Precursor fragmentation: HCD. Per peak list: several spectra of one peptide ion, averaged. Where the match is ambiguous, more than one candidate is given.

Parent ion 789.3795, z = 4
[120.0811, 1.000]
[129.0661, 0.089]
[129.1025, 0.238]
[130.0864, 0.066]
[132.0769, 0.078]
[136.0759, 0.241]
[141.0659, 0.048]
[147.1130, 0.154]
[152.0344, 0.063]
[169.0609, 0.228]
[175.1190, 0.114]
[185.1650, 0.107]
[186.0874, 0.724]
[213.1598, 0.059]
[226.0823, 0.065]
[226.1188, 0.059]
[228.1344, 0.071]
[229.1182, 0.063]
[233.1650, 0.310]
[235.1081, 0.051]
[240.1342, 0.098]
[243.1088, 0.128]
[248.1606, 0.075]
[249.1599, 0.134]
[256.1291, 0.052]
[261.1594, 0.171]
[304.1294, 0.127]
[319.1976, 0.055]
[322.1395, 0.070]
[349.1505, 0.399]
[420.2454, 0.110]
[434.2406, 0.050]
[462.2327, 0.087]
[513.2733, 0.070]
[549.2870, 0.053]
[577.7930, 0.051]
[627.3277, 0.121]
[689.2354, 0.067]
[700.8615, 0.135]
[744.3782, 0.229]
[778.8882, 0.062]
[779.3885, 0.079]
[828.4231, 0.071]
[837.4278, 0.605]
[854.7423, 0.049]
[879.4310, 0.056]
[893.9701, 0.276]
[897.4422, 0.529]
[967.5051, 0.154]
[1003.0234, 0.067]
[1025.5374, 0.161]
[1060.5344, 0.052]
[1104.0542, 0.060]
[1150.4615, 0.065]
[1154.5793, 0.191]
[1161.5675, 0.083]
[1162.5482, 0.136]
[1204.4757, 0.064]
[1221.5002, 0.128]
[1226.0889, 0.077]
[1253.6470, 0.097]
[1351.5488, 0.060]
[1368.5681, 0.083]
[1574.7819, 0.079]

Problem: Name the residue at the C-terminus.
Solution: Lysine, i.e. K.

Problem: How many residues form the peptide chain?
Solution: 28 amino acid residues.

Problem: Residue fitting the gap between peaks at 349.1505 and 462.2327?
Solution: Observed difference: 113.0822. Matching residue: leucine or isoleucine (L/I). Residue mass: 113.0841.

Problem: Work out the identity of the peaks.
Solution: immonium F 120.0811, b2 186.0874, y15(2+) 837.4278, y8 897.4422, b3 349.1505, internal FI-28 233.1650, y16(2+) 893.9701, immonium Y 136.0759, y1-18 129.1025, y13(2+) 744.3782, b2-17 169.0609, y10 1154.5793, internal FI 261.1594, y9 1025.5374, y17(2+) 967.5051, y1 147.1130, y12(2+) 700.8615, b11 1221.5002, internal NQ 243.1088, internal SSF-18 304.1294, y11(2+) 627.3277, y4 420.2454, internal IV-28 185.1650, y11 1253.6470, b4 462.2327, b12 1368.5681, y21(2+) 1161.5675, y14-18(2+) M+1 779.3885, y14 1574.7819, y22(2+) 1226.0889, y2 248.1606, internal IN 228.1344, y15-18(2+) 828.4231, internal SSF 322.1395, y9(2+) 513.2733, y18(2+) 1003.0234, y1-17 130.0864, b10 1150.4615, b11-17 1204.4757, internal VE 229.1182, y14-18(2+) 778.8882, y20(2+) 1104.0542, b12-17 1351.5488, internal IV 213.1598, y8-18 879.4310, y3 319.1976, y5 549.2870, y19(2+) 1060.5344, internal SF 235.1081, y10(2+) 577.7930, a4 434.2406

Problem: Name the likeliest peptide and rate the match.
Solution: {"GQYINQEDSDAFIVSSFVEKPNHETATK": 0.99}

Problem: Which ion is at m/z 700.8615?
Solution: m/z 700.8615 represents y12(2+), namely the last 12 residues (FVEKPNHETATK), charge 2+.

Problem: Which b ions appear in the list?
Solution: b2, b3, b4, b10, b11 and b12.

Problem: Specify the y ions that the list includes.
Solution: y1, y2, y3, y4, y5, y8, y9, y10, y11, y12, y13, y14, y15, y16, y17, y18, y19, y20, y21 and y22.

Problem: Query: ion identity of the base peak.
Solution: The peak at m/z 120.0811 is the ion immonium F, which here means the immonium ion of phenylalanine.